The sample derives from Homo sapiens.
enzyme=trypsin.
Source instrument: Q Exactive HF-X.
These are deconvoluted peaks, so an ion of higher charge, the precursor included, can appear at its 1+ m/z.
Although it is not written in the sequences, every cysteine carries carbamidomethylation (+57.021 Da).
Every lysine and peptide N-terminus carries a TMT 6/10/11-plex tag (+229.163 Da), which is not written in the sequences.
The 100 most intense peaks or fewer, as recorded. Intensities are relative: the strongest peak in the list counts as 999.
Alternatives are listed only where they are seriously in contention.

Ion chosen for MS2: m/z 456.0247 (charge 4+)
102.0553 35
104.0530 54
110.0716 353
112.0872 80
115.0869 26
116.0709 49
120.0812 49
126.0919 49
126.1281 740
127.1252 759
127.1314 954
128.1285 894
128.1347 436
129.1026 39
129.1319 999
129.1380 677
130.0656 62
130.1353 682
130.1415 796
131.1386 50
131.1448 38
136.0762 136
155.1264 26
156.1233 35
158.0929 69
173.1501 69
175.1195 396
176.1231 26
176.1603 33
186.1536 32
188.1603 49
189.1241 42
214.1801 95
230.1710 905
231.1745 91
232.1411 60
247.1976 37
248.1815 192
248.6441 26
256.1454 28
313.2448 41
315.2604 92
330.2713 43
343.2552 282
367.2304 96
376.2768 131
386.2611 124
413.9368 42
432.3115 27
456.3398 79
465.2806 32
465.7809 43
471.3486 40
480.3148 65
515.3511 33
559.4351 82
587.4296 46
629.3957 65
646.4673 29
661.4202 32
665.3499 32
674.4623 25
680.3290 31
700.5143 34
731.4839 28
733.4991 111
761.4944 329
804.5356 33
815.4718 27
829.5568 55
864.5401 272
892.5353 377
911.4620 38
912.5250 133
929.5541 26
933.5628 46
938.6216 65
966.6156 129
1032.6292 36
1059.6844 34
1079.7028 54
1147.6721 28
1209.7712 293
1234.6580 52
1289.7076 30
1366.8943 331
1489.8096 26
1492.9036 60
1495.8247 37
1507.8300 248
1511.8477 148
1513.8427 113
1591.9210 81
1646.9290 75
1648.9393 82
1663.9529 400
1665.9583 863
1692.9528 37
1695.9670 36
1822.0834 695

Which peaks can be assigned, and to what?
  175.1195 y1 +R
  929.5541 y5
  465.2806 y5^2+
  1234.6580 y8 +SSM
  587.4296 b1 +K
  674.4623 b2 +S
  761.4944 b3 +S
  892.5353 b4 +M
  1289.7076 b7 +PWN
  158.0929 y1-NH3
  515.3511 y2-NH3
  629.3957 y3-NH3
  815.4718 y4-NH3
  912.5250 y5-NH3
  559.4351 a1
  646.4673 a2
  733.4991 a3
  864.5401 a4
  104.0530 Imm-M
  112.0872 Imm-R-NH3
  230.1710 tag ion
  126.1281 reporter ion
  127.1252 reporter ion
  127.1314 reporter ion
  128.1285 reporter ion
  128.1347 reporter ion
  129.1319 reporter ion
  129.1380 reporter ion
  130.1353 reporter ion
  130.1415 reporter ion
  131.1386 reporter ion
  131.1448 reporter ion
  176.1231 y1 isotope
  231.1745 tag ion isotope

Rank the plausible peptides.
{"KSSMPWNKR": "99%"}

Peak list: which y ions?
y1, y5 and y8.

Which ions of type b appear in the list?
b1, b2, b3, b4 and b7.

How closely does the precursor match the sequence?
The calculated m/z comes out at 456.0248, for an error of -0.1 ppm.

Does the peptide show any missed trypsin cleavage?
The count is 2, after K1 and K8.